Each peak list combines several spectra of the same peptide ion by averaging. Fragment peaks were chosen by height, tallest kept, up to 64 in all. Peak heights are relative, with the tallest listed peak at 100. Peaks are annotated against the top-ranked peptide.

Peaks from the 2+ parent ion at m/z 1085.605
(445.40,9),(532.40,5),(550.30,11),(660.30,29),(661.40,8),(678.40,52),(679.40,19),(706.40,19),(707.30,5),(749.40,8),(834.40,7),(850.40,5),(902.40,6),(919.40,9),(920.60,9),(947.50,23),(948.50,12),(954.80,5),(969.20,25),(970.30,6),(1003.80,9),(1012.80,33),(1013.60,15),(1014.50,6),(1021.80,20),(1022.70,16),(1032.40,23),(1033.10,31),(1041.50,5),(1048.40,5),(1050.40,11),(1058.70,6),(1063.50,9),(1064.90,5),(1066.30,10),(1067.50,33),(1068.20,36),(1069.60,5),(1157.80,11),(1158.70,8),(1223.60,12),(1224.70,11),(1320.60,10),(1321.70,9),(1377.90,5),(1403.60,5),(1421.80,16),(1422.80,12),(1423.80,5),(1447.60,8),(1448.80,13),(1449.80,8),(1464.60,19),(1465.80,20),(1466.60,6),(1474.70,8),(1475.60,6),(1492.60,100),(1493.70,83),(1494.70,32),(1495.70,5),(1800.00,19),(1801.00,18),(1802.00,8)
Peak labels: 678.40 is y6, 679.40 is y6 M+1, 706.40 is b6, 707.30 is b6 M+1, 749.40 is y7, 834.40 is b7, 850.40 is y8, 947.50 is b8, 948.50 is b8 M+1, 969.20 is b17^2, 1012.80 is b18^2, 1157.80 is b10, 1158.70 is b10 M+1, 1223.60 is y11, 1224.70 is y11 M+1, 1320.60 is b11, 1321.70 is b11 M+1, 1421.80 is b12, 1422.80 is b12 M+1, 1474.70 is b13-18, 1475.60 is b13-18 M+1, 1800.00 is b16, 1801.00 is b16 M+1
Likeliest peptide: Q(-17.03)LVRPEQLPIYTAPPLHSK
Estimated confidence: confident, 99%
Modifications: cyclisation to pyroglutamate on Q1; Elemental formula: C101H160N26O27; Monoisotopic mass: 2169.1946 Da; Explained intensity: 35%; Bonds covered: 10 of 18; Residues the ladder does not order: Q1-E6, P9-I10, P14-L16

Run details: The sample was sourced from Rattus norvegicus. The method of fragmentation was CID. Fragment tolerance: 0.5 m/z.